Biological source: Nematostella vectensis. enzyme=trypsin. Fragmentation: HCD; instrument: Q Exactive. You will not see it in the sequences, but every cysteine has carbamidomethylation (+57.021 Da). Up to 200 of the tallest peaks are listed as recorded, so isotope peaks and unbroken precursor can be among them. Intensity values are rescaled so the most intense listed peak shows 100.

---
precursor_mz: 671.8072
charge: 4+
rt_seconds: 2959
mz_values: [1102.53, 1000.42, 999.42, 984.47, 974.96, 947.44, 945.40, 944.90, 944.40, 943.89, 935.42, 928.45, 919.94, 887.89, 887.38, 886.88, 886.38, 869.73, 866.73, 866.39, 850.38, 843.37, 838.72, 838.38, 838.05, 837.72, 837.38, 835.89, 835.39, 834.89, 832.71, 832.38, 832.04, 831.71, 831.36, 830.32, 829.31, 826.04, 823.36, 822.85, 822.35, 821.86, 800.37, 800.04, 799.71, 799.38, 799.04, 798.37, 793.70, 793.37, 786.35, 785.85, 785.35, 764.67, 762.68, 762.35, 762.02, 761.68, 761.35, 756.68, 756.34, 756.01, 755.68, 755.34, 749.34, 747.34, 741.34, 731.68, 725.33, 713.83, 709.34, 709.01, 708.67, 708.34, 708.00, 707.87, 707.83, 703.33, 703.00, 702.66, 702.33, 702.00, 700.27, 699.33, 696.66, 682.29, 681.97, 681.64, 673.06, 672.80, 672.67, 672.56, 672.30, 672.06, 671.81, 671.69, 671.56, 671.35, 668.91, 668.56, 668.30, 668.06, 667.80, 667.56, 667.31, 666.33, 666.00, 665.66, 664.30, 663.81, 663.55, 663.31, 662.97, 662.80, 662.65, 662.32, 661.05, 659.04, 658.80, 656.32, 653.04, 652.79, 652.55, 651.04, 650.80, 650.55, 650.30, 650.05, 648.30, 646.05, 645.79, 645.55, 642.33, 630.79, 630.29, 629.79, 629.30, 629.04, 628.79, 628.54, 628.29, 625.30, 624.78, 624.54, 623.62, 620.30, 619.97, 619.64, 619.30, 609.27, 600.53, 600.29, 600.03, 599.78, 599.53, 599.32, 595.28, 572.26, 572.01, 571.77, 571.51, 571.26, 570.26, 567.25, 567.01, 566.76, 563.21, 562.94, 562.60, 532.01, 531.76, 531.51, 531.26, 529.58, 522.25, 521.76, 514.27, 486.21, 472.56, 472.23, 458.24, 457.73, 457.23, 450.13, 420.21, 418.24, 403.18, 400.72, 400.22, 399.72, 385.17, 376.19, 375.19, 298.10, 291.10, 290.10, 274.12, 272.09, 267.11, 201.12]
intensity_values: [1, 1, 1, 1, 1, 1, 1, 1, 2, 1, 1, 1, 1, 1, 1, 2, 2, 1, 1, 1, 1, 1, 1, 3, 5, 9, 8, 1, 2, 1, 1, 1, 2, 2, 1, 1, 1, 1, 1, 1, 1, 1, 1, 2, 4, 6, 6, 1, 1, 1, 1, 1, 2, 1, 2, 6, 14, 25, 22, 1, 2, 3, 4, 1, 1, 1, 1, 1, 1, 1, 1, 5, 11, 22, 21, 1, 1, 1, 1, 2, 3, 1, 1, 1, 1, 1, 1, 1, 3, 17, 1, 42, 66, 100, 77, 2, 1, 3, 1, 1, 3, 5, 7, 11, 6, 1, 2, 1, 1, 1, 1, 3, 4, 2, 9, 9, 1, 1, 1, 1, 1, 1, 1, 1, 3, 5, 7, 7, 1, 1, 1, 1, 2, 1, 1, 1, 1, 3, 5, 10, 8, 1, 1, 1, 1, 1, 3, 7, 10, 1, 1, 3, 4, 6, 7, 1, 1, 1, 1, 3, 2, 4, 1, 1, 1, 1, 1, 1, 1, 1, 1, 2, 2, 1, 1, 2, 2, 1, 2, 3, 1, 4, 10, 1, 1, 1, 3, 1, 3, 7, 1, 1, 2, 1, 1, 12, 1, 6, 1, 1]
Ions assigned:
267.11 int HE
272.09 b3-H2O
274.12 int LC
290.10 b3
291.10 b3 iso1
298.10 int CH
375.19 a4
376.19 a4 iso1
385.17 b4-H2O
399.72 y6^2+
400.22 y6^2+ iso1
400.72 y6^2+ iso2
403.18 b4
457.23 y7^2+
457.73 y7^2+ iso1
458.24 y7^2+ iso2
472.23 y11^3+
472.56 y11^3+ iso1
514.27 y4
521.76 y8^2+
522.25 y8^2+ iso1
529.58 y13^3+
562.60 y14^3+
562.94 y14^3+ iso1
563.21 b5
599.53 y20^4+
599.78 y20^4+ iso1
600.03 y20^4+ iso2
600.29 y20^4+ iso3
619.30 y16^3+
619.64 y16^3+ iso1
619.97 y16^3+ iso2
620.30 y16^3+ iso3
625.30 y5-NH3
628.29 y21^4+
628.54 y21^4+ iso1
628.79 y21^4+ iso2
629.04 y21^4+ iso3
629.79 y10^2+
630.29 y10^2+ iso1
630.79 y10^2+ iso2
642.33 y5
650.05 y22^4+
650.30 y22^4+ iso1
650.55 y22^4+ iso2
650.80 y22^4+ iso3
662.32 y17^3+
662.65 y17^3+ iso1
667.31 parent-H2O^4+
667.56 parent-NH3^4+
667.80 parent-NH3^4+ iso1
668.06 parent-NH3^4+ iso2
668.30 parent-NH3^4+ iso3
671.81 parent^4+
672.06 parent^4+ iso1
672.30 parent^4+ iso2
672.56 parent^4+ iso3
681.64 b18^3+
681.97 b18^3+ iso1
699.33 y11-NH3^2+
700.27 b6
708.00 y18^3+
708.34 y18^3+ iso1
708.67 y18^3+ iso2
709.01 y18^3+ iso3
713.83 b13^2+
761.35 y19^3+
761.68 y19^3+ iso1
762.02 y19^3+ iso2
762.35 y19^3+ iso3
785.35 y13-NH3^2+
785.85 y13-NH3^2+ iso1
786.35 y13-NH3^2+ iso2
799.04 y20^3+
799.38 y20^3+ iso1
799.71 y20^3+ iso2
800.04 y20^3+ iso3
821.86 b15^2+
829.31 b7
830.32 b7 iso1
834.89 y14-NH3^2+
835.39 y14-NH3^2+ iso1
835.89 y14-NH3^2+ iso2
866.39 y22^3+
866.73 y22^3+ iso1
886.38 b16^2+
886.88 b16^2+ iso1
887.38 b16^2+ iso2
887.89 b16^2+ iso3
919.94 y16-NH3^2+
928.45 y16^2+
943.89 b17^2+
944.40 b17^2+ iso1
944.90 b17^2+ iso2
945.40 b17^2+ iso3
984.47 y17-NH3^2+
999.42 b9
Ranked matches:
1. SSDLCHEGIVGDRSEEN[Deamidated]RQPQNR (0.99)
Modifications: deamidation on N17
Chemical formula: C105H170N38O43S
Theoretical neutral mass: 2683.2005 Da
Precursor error: -0.3 ppm
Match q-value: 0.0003
From protein: FERM domain-containing protein (NEMVEDRAFT_v1g247943, A7SXF9)